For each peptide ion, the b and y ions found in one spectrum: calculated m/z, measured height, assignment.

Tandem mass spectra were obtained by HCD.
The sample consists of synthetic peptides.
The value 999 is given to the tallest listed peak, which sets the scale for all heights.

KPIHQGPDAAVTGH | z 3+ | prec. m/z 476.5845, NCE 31
• 156.077 ... 999 <y1>
• 207.111 ... 40 <y4++>
• 213.098 ... 509 <y2>
• 226.155 ... 80 <b2>
• 238.653 ... 60 <b4++>
• 302.682 ... 130 <b5++>
• 314.146 ... 729 <y3>
• 331.193 ... 180 <b6++>
• 339.239 ... 110 <b3>
• 384.188 ... 390 <y8++>
• 412.698 ... 70 <y9++>
• 413.214 ... 460 <y4>
• 437.233 ... 340 <b8++>
• 472.751 ... 290 <b9++>
• 484.251 ... 490 <y5>
• 508.270 ... 360 <b10++>
• 545.257 ... 539 <y11++>
• 555.289 ... 400 <y6>
• 557.804 ... 90 <b11++>
• 601.799 ... 80 <y12++>
• 604.357 ... 80 <b5>
• 650.326 ... 719 <y13++>
• 661.378 ... 210 <b6>
• 670.315 ... 230 <y7>
• 824.390 ... 330 <y9>
• 873.458 ... 50 <b8>
• 1015.532 ... 90 <b10>

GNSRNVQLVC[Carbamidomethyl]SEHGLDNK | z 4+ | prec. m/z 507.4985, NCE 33
• 147.113 ... 180 <y1>
• 172.072 ... 200 <b2>
• 259.104 ... 10 <b3>
• 261.156 ... 789 <y2>
• 265.128 ... 10 <b5++>
• 314.662 ... 180 <b6++>
• 342.177 ... 70 <y6++>
• 376.183 ... 140 <y3>
• 378.691 ... 70 <b7++>
• 406.698 ... 20 <y7++>
• 415.205 ... 120 <b4>
• 435.233 ... 20 <b8++>
• 450.215 ... 100 <y8++>
• 489.267 ... 90 <y4>
• 529.248 ... 450 <b5>
• 530.230 ... 999 <y9++>
• 546.288 ... 370 <y5>
• 579.764 ... 500 <y10++>
• 590.297 ... 20 <y15+++>
• 619.307 ... 110 <y16+++>
• 628.316 ... 410 <b6>
• 636.306 ... 360 <y11++>
• 683.347 ... 310 <y6>
• 756.375 ... 400 <b7>
• 812.390 ... 130 <y7>
• 869.459 ... 110 <b8>
• 899.422 ... 390 <y8>
• 1059.452 ... 410 <y9>
• 1158.521 ... 80 <y10>

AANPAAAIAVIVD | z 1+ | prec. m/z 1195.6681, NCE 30
• 354.177 ... 170 <b4>
• 425.214 ... 340 <b5>
• 496.251 ... 679 <b6>
• 567.289 ... 959 <b7>
• 680.373 ... 999 <b8>
• 751.410 ... 859 <b9>
• 850.478 ... 689 <b10>

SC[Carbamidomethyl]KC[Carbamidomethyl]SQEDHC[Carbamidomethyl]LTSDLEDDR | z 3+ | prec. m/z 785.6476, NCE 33
• 175.119 ... 420 <y1>
• 248.070 ... 569 <b2>
• 290.146 ... 999 <y2>
• 324.153 ... 20 <y5++>
• 376.165 ... 100 <b3>
• 405.173 ... 180 <y3>
• 534.215 ... 150 <y4>
• 536.196 ... 250 <b4>
• 566.711 ... 220 <b9++>
• 612.264 ... 20 <y10++>
• 623.228 ... 30 <b5>
• 646.726 ... 330 <b10++>
• 647.299 ... 450 <y5>
• 680.794 ... 290 <y11++>
• 703.268 ... 280 <b11++>
• 738.307 ... 150 <y12++>
• 751.286 ... 110 <b6>
• 753.792 ... 60 <b12++>
• 762.326 ... 220 <y6>
• 802.828 ... 20 <y13++>
• 849.358 ... 639 <y7>
• 854.822 ... 190 <b14++>
• 866.858 ... 20 <y14++>
• 880.329 ... 60 <b7>
• 910.374 ... 500 <y15++>
• 911.364 ... 150 <b15++>
• 950.406 ... 909 <y8>
• 990.389 ... 859 <y16++>
• 995.356 ... 210 <b8>
• 1033.398 ... 160 <b17++>
• 1054.436 ... 559 <y17++>
• 1063.490 ... 559 <y9>
• 1132.415 ... 90 <b9>
• 1223.521 ... 380 <y10>
• 1360.580 ... 90 <y11>

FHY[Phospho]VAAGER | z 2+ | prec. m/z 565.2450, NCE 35
• 175.119 ... 260 <y1>
• 285.135 ... 749 <b2>
• 304.162 ... 20 <y2>
• 361.183 ... 100 <y3>
• 432.220 ... 130 <y4>
• 491.711 ... 989 <y8++>
• 503.257 ... 260 <y5>
• 528.164 ... 300 <b3>
• 602.326 ... 480 <y6>
• 627.233 ... 40 <b4>
• 698.270 ... 40 <b5>
• 769.307 ... 20 <b6>
• 826.328 ... 20 <b7>
• 845.355 ... 999 <y7>
• 982.414 ... 30 <y8>

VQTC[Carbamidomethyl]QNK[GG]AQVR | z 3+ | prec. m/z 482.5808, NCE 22
• 175.119 ... 50 <y1>
• 228.134 ... 230 <b2>
• 274.187 ... 40 <y2>
• 329.182 ... 30 <b3>
• 358.214 ... 40 <y5++>
• 402.246 ... 130 <y3>
• 415.236 ... 100 <y6++>
• 473.283 ... 260 <y4>
• 487.230 ... 60 <b7++>
• 559.280 ... 130 <y8++>
• 609.804 ... 999 <y9++>
• 673.833 ... 200 <y10++>
• 829.464 ... 40 <y6>

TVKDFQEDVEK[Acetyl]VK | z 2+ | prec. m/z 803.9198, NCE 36
• 147.113 ... 599 <y1>
• 201.123 ... 330 <b2>
• 246.181 ... 519 <y2>
• 329.218 ... 60 <b3>
• 416.287 ... 999 <y3>
• 444.245 ... 529 <b4>
• 545.329 ... 819 <y4>
• 591.314 ... 70 <b5>
• 644.398 ... 619 <y5>
• 703.862 ... 709 <y11++>
• 759.425 ... 500 <y6>
• 888.467 ... 579 <y7>
• 963.442 ... 180 <b8>
• 1016.526 ... 320 <y8>
• 1062.510 ... 70 <b9>
• 1163.594 ... 629 <y9>
• 1191.553 ... 60 <b10>
• 1278.621 ... 749 <y10>
• 1406.716 ... 300 <y11>

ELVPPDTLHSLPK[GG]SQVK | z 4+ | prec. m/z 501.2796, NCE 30
• 147.113 ... 100 <y1>
• 243.134 ... 330 <b2>
• 246.181 ... 60 <y2>
• 342.202 ... 40 <b3>
• 374.240 ... 10 <y3>
• 400.735 ... 420 <y6++>
• 457.277 ... 30 <y7++>
• 461.272 ... 140 <y4>
• 501.766 ... 60 <b9++>
• 521.954 ... 170 <y13+++>
• 554.305 ... 999 <y14+++>
• 569.322 ... 60 <y9++>
• 587.328 ... 10 <y15+++>
• 601.824 ... 20 <b11++>
• 676.388 ... 60 <y11++>
• 703.410 ... 40 <y5>
• 733.902 ... 60 <y12++>
• 782.428 ... 599 <y13++>
• 800.462 ... 719 <y6>
• 830.954 ... 50 <y14++>
• 913.547 ... 70 <y7>
• 1000.579 ... 90 <y8>
• 1137.637 ... 40 <y9>

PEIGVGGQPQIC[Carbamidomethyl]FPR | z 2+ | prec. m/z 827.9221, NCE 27
• 175.119 ... 10 <y1>
• 227.103 ... 460 <b2>
• 272.172 ... 110 <y2>
• 340.187 ... 220 <b3>
• 397.208 ... 190 <b4>
• 419.240 ... 60 <y3>
• 459.237 ... 30 <y7++>
• 496.277 ... 220 <b5>
• 553.298 ... 50 <b6>
• 579.271 ... 170 <y4>
• 580.287 ... 40 <y10++>
• 610.320 ... 30 <b7>
• 658.332 ... 30 <y12++>
• 692.355 ... 60 <y5>
• 714.874 ... 280 <y13++>
• 738.378 ... 280 <b8>
• 820.413 ... 30 <y6>
• 917.466 ... 999 <y7>
• 963.489 ... 20 <b10>
• 1045.525 ... 80 <y8>
• 1076.573 ... 40 <b11>
• 1102.546 ... 220 <y9>
• 1159.568 ... 859 <y10>
• 1236.604 ... 20 <b12>
• 1258.636 ... 120 <y11>
• 1315.658 ... 390 <y12>
• 1383.673 ... 30 <b13>
• 1428.742 ... 130 <y13>

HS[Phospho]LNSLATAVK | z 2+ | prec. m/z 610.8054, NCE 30
• 147.113 ... 999 <y1>
• 246.181 ... 330 <y2>
• 305.065 ... 260 <b2>
• 317.218 ... 180 <y3>
• 366.657 ... 70 <b6++>
• 402.176 ... 90 <b7++>
• 418.266 ... 160 <y4>
• 452.700 ... 90 <b8++>
• 489.303 ... 120 <y5>
• 532.192 ... 70 <b4>
• 602.387 ... 40 <y6>
• 689.419 ... 110 <y7>
• 732.308 ... 40 <b6>
• 904.392 ... 50 <b8>
• 916.546 ... 240 <y9>
• 975.430 ... 210 <b9>
• 1074.498 ... 160 <b10>
• 1083.545 ... 340 <y10>